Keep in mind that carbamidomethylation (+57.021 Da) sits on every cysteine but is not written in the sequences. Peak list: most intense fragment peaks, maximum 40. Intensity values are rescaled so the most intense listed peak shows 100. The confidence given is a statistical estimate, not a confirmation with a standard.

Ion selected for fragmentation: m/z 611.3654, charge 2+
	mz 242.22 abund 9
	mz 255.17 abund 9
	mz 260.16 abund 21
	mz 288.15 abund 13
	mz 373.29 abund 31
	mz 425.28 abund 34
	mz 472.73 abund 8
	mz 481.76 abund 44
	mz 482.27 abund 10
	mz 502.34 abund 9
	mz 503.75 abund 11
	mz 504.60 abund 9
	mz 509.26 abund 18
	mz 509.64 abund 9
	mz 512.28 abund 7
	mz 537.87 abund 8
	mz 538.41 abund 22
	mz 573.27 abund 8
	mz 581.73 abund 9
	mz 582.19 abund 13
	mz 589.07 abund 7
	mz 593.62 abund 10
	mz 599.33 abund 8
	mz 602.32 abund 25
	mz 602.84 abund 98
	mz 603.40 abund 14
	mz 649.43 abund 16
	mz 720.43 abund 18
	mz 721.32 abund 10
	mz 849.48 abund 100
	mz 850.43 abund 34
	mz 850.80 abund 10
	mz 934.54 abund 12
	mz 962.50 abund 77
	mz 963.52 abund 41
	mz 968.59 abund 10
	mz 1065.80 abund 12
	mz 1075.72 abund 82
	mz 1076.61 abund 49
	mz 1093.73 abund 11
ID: RPGGAPLAELLK
Confidence in the match: 99%
Close rivals: -
Mods: none; Calculated mass: 1220.7241 Da; Precursor mass error: -6.4 ppm; Share of listed intensity explained: 77%; Source protein: Uncharacterized protein (AB1Y20_020885, A0AB34JUU1); Residues: 337-348
Fragment assignments: 242.22 (y_2-18) | 260.16 (y_2) | 373.29 (y_3) | 425.28 (b_9^2) | 481.76 (b_10^2) | 502.34 (y_4) | 538.41 (b_11^2) | 573.27 (y_5) | 602.84 (p-18^2) | 649.43 (b_7) | 720.43 (b_8) | 721.32 (b_8+i) | 849.48 (b_9) | 850.43 (b_9+i) | 934.54 (a_10) | 962.50 (b_10) | 963.52 (b_10+i) | 968.59 (y_10) | 1075.72 (b_11) | 1076.61 (b_11+i)

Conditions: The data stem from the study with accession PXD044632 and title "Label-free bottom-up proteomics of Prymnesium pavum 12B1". Organism: Prymnesium parvum. Sample details: strain: 12B1; material: lyophilized cell pellet; extract: tryptic peptides (urea/SDS lysate). For digestion, trypsin was used. Spectra were recorded on Orbitrap Fusion using CID fragmentation. Expect fragment mass errors of up to 0.5 m/z.